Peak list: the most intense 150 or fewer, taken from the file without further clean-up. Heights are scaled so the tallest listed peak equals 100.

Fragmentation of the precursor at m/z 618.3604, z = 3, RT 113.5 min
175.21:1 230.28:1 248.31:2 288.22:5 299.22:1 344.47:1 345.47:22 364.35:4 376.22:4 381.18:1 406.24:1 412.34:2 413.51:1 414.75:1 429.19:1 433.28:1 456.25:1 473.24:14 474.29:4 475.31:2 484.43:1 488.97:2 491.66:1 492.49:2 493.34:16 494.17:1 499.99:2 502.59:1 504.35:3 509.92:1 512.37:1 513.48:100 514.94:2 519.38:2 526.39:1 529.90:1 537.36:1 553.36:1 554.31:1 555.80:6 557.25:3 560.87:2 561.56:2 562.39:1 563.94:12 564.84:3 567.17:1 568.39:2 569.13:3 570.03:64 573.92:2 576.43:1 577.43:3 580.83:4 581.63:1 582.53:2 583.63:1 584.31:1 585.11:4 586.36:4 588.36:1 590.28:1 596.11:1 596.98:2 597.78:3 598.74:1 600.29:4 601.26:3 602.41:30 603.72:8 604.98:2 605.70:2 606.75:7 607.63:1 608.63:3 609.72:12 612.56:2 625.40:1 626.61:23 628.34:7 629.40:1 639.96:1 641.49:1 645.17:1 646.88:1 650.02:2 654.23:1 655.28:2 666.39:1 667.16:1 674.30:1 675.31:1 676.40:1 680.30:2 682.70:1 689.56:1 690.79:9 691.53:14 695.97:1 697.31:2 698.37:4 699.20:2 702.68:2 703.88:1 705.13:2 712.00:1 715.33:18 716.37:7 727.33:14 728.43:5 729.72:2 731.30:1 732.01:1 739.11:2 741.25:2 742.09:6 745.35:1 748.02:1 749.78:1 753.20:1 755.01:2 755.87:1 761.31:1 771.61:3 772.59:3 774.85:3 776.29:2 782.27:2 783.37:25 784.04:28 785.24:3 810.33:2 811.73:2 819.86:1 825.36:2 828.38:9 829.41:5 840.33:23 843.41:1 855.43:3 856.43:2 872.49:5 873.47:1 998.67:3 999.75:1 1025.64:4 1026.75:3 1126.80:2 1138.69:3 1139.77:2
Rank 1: (tmt)-TPEAVQK(ac)LLEQGLR (99%)
PTMs: a TMT 6/10/11-plex tag on the N-terminus and acetylation on K7; Calculated monoisotopic mass: 1852.0621 Da; Share of listed intensity explained: 60%; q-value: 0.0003; Protein match: Fatty acid synthase (FASN, P49327); Residues: 430-443; Precursor neutral mass: 1852.059 Da; Residues the ladder does not order: T1-E3
Assignments:
| m/z | ion |
|---|---|
| 513.48 | b7++ |
| 570.03 | b8++ |
| 602.41 | y5 |
| 783.37 | b12++ |
| 840.33 | b13++ |
| 626.61 | b9++ |
| 345.47 | y3 |
| 715.33 | y6 |
| 473.24 | y4 |
| 727.33 | b5 |
| 563.94 | y9++ |
| 828.38 | y7 |
| 690.79 | b10++ |
| 628.34 | b4 |
| 716.37 | y6 isotope |
| 288.22 | y2 |
| 728.43 | b5 isotope |
| 829.41 | y7 isotope |
| 474.29 | y4 isotope |
| 1025.64 | b7 |
| 698.37 | y6-NH3 |
| 855.43 | b6 |
| 998.67 | y8 |
| 1026.75 | b7 isotope |
| 557.25 | b3 |
| 1138.69 | b8 |
| 499.99 | y8++ |
| 755.01 | b11++ |
| 1139.77 | b8 isotope |
| 699.20 | y6-NH3 isotope |
| 856.43 | b6 isotope |
| 629.40 | b4 isotope |
| 999.75 | y8 isotope |

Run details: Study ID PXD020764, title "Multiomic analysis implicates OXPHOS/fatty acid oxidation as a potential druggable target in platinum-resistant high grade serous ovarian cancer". organism=Homo sapiens. Recorded for this sample: material: cells; health: high grade serous ovarian cancer; extract: acetyl-lysine peptide enrichment (acetylome); multiplexed conditions: cell line pairs (platinum-sensitive and resistant), carboplatin 8 h, 24 h or vehicle, plus bridge channel. Proteins were digested with trypsin. For these measurements the instrument was Orbitrap Fusion and fragmentation was done by CID. Fragments were measured at unit resolution, so match them within 0.5 m/z.